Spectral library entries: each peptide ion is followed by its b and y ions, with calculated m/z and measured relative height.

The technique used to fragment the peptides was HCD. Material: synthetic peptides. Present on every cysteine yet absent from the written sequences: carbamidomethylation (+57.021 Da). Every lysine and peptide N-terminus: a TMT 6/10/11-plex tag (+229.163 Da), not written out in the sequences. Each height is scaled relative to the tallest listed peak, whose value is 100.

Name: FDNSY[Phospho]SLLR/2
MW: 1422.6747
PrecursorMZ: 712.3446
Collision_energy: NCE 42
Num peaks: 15
175.119 100 y1
288.203 16 y2
377.239 16 b1
401.287 8 y3
488.319 7 y4
492.266 42 b2
606.308 20 b3
693.341 22 b4
731.349 4 y5
818.381 7 y6
932.424 24 y7
936.370 8 b5
1023.402 15 b6
1047.451 7 y8
1136.486 6 b7

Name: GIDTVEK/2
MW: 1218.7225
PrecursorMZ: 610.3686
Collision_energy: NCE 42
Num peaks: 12
287.192 39 b1
376.276 80 y1
400.276 23 b2
505.318 39 y2
515.303 100 b3
604.387 15 y3
616.350 35 b4
705.434 40 y4
715.419 27 b5
820.461 17 y5
844.461 18 b6
933.545 3 y6

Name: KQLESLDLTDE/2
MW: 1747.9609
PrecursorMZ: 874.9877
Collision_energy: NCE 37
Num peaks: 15
148.060 4 y1
263.087 6 y2
364.135 2 y3
522.826 21 b5^2
579.368 7 b6^2
587.428 6 b1
636.882 100 b7^2
693.424 6 b8^2
715.487 5 b2
743.948 2 b9^2
801.461 5 b10^2
828.571 2 b3
957.613 4 b4
1044.645 3 b5
1272.756 6 b7

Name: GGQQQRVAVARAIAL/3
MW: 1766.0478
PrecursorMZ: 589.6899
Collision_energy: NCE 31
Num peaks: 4
203.139 50 y2
442.749 100 b6^2
577.336 50 b9^2
784.504 50 y8

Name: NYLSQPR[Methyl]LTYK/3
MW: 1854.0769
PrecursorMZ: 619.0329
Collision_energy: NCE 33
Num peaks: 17
344.213 9 b1
376.276 9 y1
507.276 10 b2
510.824 4 y6^2
539.339 11 y2
551.814 3 b7^2
574.853 2 y7^2
608.356 2 b8^2
620.361 100 b3
640.387 18 y3
674.911 6 y9^2
707.393 6 b4
740.411 1 b10^2
753.471 11 y4
756.443 6 y10^2
835.451 11 b5
932.504 1 b6